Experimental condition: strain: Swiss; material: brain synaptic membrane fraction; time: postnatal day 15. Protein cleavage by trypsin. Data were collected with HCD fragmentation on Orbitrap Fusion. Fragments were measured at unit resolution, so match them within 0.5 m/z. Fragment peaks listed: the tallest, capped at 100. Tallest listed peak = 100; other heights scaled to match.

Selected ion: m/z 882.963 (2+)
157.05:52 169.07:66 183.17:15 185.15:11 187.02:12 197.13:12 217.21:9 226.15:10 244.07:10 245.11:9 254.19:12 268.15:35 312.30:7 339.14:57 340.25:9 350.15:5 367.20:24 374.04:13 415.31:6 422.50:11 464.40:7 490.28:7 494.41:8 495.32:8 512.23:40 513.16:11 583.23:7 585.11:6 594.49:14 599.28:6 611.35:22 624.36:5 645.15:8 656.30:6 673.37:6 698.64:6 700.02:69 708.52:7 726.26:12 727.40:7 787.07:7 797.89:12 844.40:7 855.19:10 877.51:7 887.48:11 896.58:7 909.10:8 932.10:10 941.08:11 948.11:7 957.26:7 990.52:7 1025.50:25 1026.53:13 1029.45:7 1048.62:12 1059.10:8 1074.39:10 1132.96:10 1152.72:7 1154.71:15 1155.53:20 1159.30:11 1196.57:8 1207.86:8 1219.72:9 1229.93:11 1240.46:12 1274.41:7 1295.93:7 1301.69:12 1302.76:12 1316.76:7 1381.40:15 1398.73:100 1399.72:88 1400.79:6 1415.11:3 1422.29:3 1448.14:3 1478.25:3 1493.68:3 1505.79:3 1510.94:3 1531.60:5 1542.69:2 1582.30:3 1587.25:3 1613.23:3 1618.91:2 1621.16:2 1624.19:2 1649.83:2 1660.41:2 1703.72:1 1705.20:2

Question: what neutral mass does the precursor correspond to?
Multiplying (m/z − 1.00728) by 2 gives a neutral mass of 1763.911 Da.

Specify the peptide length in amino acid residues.
It has 17 residues.

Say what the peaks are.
{"y2": 244.07, "y4": 415.31, "y5": 512.23, "y7": 726.26, "y10": 1025.50, "y12": 1301.69, "y13": 1398.73, "y13(2+)": 700.02, "y15(2+)": 797.89, "b3": 268.15, "b4": 367.20, "b5": 464.40, "b16": 1618.91, "y2-H2O": 226.15, "y5-NH3": 495.32, "b4-NH3": 350.15, "a4": 339.14, "a15": 1493.68, "y6 or b6": 611.35, "b11 or y11": 1154.71, "y5 M+1": 513.16, "y7 M+1": 727.40, "y10 M+1": 1026.53, "y12 M+1": 1302.76, "y13 M+1": 1399.72}

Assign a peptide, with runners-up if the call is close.
1. LGPVPFEGLEDVPNGPK (confidence 99%)

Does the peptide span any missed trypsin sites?
Zero missed sites.

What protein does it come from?
Melanoma-associated antigen E1 (Magee1, Q6PCZ4), residues 532 to 548.

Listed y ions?
y2, y4, y5, y7, y10, y12, y13 and y15.

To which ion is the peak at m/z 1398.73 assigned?
For m/z 1398.73, the assignment is y13: the last 13 residues (PFEGLEDVPNGPK), charge 1+.